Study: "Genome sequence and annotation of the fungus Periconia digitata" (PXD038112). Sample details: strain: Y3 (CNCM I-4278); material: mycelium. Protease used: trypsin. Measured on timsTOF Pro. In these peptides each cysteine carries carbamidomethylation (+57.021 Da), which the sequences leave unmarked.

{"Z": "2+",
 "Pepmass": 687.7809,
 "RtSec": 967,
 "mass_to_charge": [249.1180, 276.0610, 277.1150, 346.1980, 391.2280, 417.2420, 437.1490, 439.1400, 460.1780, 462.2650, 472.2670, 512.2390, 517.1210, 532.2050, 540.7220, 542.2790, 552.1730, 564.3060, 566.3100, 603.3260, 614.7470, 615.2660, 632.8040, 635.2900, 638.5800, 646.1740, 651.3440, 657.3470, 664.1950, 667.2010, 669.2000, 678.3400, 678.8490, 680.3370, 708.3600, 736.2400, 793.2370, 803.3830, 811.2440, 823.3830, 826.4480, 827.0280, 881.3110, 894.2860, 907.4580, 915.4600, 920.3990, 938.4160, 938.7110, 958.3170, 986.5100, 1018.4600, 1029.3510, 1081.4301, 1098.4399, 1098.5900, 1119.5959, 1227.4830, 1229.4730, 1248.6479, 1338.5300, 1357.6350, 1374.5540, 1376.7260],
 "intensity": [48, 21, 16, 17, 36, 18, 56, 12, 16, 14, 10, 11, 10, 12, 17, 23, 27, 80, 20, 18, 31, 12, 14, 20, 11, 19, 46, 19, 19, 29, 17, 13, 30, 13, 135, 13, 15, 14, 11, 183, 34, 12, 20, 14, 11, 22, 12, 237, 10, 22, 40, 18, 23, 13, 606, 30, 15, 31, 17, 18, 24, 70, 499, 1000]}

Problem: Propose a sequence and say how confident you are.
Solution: FECDDGSFAQAK (confidence 99%)

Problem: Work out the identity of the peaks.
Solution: 417.2420 -> y4, 564.3060 -> y5, 651.3440 -> y6, 708.3600 -> y7, 823.3830 -> y8, 938.4160 -> y9, 1098.4399 -> y10, 1227.4830 -> y11, 277.1150 -> b2, 437.1490 -> b3, 552.1730 -> b4, 667.2010 -> b5, 811.2440 -> b7, 958.3170 -> b8, 1029.3510 -> b9, 920.3990 -> y9-H2O, 1081.4301 -> y10-NH3, 540.7220 -> y10-H2O^2, 793.2370 -> b7-H2O, 249.1180 -> a2, 1374.5540 -> precursor